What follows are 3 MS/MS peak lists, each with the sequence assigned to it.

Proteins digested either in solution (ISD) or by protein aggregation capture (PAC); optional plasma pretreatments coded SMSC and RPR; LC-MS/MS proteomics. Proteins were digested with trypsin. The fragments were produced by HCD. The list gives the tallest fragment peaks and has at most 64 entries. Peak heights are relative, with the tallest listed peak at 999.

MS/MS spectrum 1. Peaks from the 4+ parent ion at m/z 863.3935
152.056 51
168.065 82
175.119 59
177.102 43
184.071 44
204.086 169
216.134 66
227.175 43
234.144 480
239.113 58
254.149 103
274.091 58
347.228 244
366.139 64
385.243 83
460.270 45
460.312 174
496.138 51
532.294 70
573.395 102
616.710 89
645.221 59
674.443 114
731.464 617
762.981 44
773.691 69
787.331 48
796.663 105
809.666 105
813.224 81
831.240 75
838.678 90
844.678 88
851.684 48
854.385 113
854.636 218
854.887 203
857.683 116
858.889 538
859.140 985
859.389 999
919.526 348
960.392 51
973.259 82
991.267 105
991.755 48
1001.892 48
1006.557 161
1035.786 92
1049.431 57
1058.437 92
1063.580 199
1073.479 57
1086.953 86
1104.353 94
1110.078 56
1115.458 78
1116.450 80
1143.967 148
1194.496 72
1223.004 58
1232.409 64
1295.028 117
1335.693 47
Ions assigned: [(234.144, "y2"), (347.228, "y3"), (460.312, "y4"), (573.395, "y5"), (674.443, "y6"), (731.464, "y7"), (919.526, "y9"), (460.270, "y9²⁺"), (1006.557, "y10"), (1063.580, "y11"), (532.294, "y11²⁺"), (1335.693, "y15"), (1110.078, "y23²⁺"), (831.240, "b6"), (991.267, "b7"), (496.138, "b7²⁺"), (1104.353, "b8"), (1232.409, "b9"), (616.710, "b9²⁺"), (645.221, "b10²⁺"), (1001.892, "b16²⁺"), (1058.437, "b17²⁺"), (1086.953, "b18²⁺"), (1115.458, "b19²⁺"), (1143.967, "b20²⁺"), (762.981, "b20³⁺"), (1194.496, "b21²⁺"), (796.663, "b21³⁺"), (1223.004, "b22²⁺"), (844.678, "b23³⁺"), (1295.028, "b24²⁺"), (216.134, "y2-H2O"), (813.224, "b6-H2O"), (973.259, "b7-H2O"), (1049.431, "b17-H2O²⁺"), (858.889, "parent-H2O⁴⁺"), (859.140, "parent-NH3⁴⁺"), (227.175, "int LL"), (239.113, "int TH"), (385.243, "int GTLL"), (859.389, "parent-NH3⁴⁺ 13C")]
First choice: EC[Carbamidomethyl]EHC[Carbamidomethyl]DC[Carbamidomethyl]LQGFQLTHSLGGGTGSGMGTLLISK
Assignment confidence: 99%
Matched intensity: 78%
Bond coverage: 20 of 31
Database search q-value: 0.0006
Precursor neutral mass: 3449.545 Da

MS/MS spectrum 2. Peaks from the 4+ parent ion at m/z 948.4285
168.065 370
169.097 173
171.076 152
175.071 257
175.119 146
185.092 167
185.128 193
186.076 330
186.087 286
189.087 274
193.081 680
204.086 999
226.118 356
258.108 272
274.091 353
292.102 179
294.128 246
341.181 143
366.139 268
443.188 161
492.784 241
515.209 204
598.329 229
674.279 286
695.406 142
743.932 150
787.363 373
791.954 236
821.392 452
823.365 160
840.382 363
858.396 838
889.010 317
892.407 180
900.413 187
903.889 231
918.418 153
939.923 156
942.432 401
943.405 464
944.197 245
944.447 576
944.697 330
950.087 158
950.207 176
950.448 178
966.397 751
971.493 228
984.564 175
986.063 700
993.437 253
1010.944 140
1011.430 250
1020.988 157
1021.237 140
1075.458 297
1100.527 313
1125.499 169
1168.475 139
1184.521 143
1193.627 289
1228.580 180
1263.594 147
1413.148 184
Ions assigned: [(193.081, "y2"), (294.128, "y3"), (966.397, "y10"), (1010.944, "y21²⁺"), (1075.458, "y22²⁺"), (185.128, "b2"), (674.279, "b7"), (787.363, "b8"), (858.396, "b9"), (971.493, "b10"), (1100.527, "b11"), (1228.580, "b13"), (1263.594, "b26²⁺"), (1413.148, "b29²⁺"), (175.071, "y2-H2O"), (840.382, "b9-H2O"), (258.108, "int EGA"), (341.181, "int PDK"), (515.209, "int PQSSD")]
First choice: LAGDMGELALEGAEGQVEGSAPDKEAGNQPQSSDGTTSS
Assignment confidence: 90%
Matched intensity: 34%
Bond coverage: 13 of 38
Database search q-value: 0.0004
Precursor neutral mass: 3789.685 Da

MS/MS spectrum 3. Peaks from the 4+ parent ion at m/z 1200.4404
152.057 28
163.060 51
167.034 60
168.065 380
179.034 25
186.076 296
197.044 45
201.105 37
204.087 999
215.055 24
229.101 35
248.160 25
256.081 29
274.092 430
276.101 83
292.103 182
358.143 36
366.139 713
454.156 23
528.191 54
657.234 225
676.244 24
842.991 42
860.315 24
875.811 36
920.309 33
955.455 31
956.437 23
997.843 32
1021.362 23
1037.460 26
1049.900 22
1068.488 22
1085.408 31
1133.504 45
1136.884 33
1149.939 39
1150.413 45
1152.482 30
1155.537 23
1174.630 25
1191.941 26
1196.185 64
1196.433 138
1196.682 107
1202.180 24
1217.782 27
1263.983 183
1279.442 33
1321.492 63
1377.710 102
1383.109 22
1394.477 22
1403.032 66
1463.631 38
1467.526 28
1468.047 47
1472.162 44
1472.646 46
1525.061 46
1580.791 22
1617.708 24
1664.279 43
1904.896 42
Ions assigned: [(248.160, "y2"), (1037.460, "y8"), (1152.482, "y9"), (1049.900, "y17²⁺"), (1085.408, "y18²⁺"), (1149.939, "y19²⁺"), (1263.983, "y21²⁺"), (842.991, "y21³⁺"), (1321.492, "y22²⁺"), (1403.032, "y23²⁺"), (1467.526, "y24²⁺"), (1525.061, "y25²⁺"), (676.244, "b6"), (920.309, "b8"), (1021.362, "b9"), (1150.413, "b10"), (1279.442, "b11"), (1394.477, "b12"), (875.811, "b15²⁺"), (997.843, "b17²⁺"), (1136.884, "b19²⁺"), (1196.185, "parent-NH3⁴⁺"), (1196.433, "parent-NH3⁴⁺ 13C"), (1196.682, "parent-NH3⁴⁺ 13C2")]
First choice: DDSKDDDETEEDNNQDEYDPMEAEEAEDEEDDRDEEEMTK
Assignment confidence: 90%
Matched intensity: 21%
Bond coverage: 17 of 39
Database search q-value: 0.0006
Precursor neutral mass: 4797.732 Da